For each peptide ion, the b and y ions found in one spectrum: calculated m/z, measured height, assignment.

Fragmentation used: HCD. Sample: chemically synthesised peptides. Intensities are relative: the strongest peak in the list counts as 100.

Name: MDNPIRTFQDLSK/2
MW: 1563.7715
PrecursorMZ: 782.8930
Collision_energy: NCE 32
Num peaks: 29
147.113 54 y1
234.145 100 y2
247.075 25 b2
347.229 42 y3
361.118 16 b3
458.170 3 b4
462.256 14 y4
571.254 2 b5
590.314 4 y5
602.838 17 y10++
609.782 12 b10++
659.859 77 y11++
666.324 2 b11++
709.840 2 b12++
717.373 8 y12++
727.356 8 b6
737.383 3 y6
828.403 4 b7
838.430 6 y7
975.472 9 b8
994.532 7 y8
1103.530 13 b9
1107.616 3 y9
1204.668 11 y10
1218.557 89 b10
1318.711 2 y11
1331.641 23 b11
1418.673 14 b12
1433.738 3 y12

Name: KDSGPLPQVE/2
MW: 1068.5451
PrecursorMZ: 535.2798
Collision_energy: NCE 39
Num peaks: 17
148.060 74 y1
243.121 2 b5++
244.129 16 b2
247.129 44 y2
299.663 1 b6++
331.161 4 b3
348.190 4 b7++
375.187 3 y3
388.183 9 b4
412.219 2 b8++
472.240 22 y4
485.235 8 b5
585.324 1 y5
598.320 100 b6
695.372 7 b7
823.431 30 b8
922.499 2 b9

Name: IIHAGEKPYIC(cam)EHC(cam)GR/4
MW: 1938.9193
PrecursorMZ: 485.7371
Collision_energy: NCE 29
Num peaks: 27
175.119 8 y1
227.175 6 b2
232.140 4 y2
265.119 4 y4++
364.234 11 b3
392.171 8 y3
397.839 34 y9+++
409.655 5 y6++
435.271 3 b4
466.197 11 y7++
502.559 9 y12+++
526.238 30 y13+++
529.230 6 y4
547.729 10 y8++
571.924 100 y14+++
596.255 40 y9++
609.619 15 y15+++
621.336 6 b6
658.273 6 y5
660.303 4 y10++
749.430 3 b7
753.335 7 y12++
788.853 15 y13++
818.303 14 y6
931.387 5 y7
1094.451 2 y8
1191.503 3 y9

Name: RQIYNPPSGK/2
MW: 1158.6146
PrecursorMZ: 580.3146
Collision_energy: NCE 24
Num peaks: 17
147.113 10 y1
204.134 12 y2
338.182 5 b5++
386.709 4 b6++
388.219 10 y4
398.251 4 b3
435.235 3 b7++
478.751 2 b8++
485.272 67 y5
561.314 12 b4
599.315 9 y6
675.357 100 b5
762.378 4 y7
772.410 7 b6
956.495 12 b8
1003.521 5 y9
1013.516 9 b9

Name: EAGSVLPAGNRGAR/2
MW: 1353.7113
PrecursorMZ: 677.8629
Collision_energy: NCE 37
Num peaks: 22
175.119 52 y1
201.087 19 b2
258.108 17 b3
303.178 17 y3
345.140 42 b4
399.720 70 y8++
444.209 14 b5
456.262 35 y9++
459.279 8 y4
505.796 10 y10++
549.312 9 y11++
557.293 6 b6
577.823 16 y12++
613.342 67 y13++
630.343 4 y6
701.380 15 y7
782.404 58 b9
798.433 100 y8
911.517 23 y9
1010.585 6 y10
1154.639 3 y12
1180.607 11 b13

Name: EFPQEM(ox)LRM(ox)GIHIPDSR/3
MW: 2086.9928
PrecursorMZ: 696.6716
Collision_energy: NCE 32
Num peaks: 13
175.119 19 y1
262.151 100 y2
277.118 11 b2
362.690 7 y6++
377.178 2 y3
474.231 34 y4
587.315 12 y5
724.374 12 y6
729.371 6 y12++
793.893 13 y13++
837.458 2 y7
857.922 4 y14++
906.448 21 y15++